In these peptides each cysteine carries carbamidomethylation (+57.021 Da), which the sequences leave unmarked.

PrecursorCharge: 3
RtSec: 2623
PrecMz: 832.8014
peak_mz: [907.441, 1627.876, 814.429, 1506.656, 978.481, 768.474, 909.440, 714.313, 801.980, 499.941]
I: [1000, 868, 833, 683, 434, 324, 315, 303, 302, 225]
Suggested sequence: GFPLVLNKPPTLAGLAFEQAAWR
Est. probability: 0.60
Precursor neutral mass: 2495.382 Da
Ions assigned:
907.441	y7
978.481	y8
1627.876	y15
814.429	y15++

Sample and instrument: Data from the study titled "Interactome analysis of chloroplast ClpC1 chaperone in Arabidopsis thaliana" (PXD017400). Sample species: Arabidopsis thaliana. Experimental condition: material: rosette leaf, StrepTactin affinity eluate. For digestion, trypsin was used. Data acquired on Q Exactive.